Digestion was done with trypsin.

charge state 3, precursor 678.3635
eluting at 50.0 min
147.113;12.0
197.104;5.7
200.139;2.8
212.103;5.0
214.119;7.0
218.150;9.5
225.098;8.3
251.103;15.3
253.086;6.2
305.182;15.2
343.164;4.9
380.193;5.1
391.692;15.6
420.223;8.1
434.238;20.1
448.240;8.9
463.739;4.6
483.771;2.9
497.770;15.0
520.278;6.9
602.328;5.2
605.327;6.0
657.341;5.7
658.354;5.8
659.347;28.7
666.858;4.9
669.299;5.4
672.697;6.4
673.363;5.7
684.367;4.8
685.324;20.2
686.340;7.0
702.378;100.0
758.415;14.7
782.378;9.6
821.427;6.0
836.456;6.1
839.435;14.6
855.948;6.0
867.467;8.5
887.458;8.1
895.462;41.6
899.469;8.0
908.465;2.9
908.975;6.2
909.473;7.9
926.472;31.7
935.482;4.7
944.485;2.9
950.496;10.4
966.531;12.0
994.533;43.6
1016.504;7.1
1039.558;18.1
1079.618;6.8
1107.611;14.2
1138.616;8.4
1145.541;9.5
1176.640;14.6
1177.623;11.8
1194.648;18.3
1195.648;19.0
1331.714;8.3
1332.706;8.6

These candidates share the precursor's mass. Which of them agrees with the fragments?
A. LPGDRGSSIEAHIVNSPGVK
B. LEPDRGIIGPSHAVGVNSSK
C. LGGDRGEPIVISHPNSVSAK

C, i.e. LGGDRGEPIVISHPNSVSAK. Looking at matched b and y ions, we get 1 for A, 1 for B and 24 for C.

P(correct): 0.99
Assigned peaks: 147.113 (y1), 197.104 (SH-CO internal), 200.139 (a3), 212.103 (PN internal), 218.150 (y2), 225.098 (SH internal), 305.182 (y3), 343.164 (b4), 391.692 (b8 2+), 420.223 (y8 2+), 448.240 (b9 2+), 463.739 (y9 2+), 497.770 (b10 2+), 520.278 (y10 2+), 605.327 (y6), 657.341 (b13-H2O 2+), 672.697 (precursor-NH3 3+), 684.367 (y7-H2O), 685.324 (b7), 702.378 (y7), 782.378 (b8), 821.427 (y8-H2O), 839.435 (y8), 855.948 (b17-H2O 2+), 867.467 (a9), 895.462 (b9), 899.469 (b18-H2O 2+), 908.465 (b18 2+), 908.975 (b18 2+ 13C), 909.473 (b18 2+ 13C2), 926.472 (y9), 935.482 (b19-NH3 2+), 966.531 (a10), 994.533 (b10), 1039.558 (y10), 1079.618 (a11), 1107.611 (b11), 1138.616 (y11), 1176.640 (b12-H2O), 1177.623 (b12-NH3), 1194.648 (b12), 1195.648 (b12 13C), 1331.714 (b13), 1332.706 (b13 13C)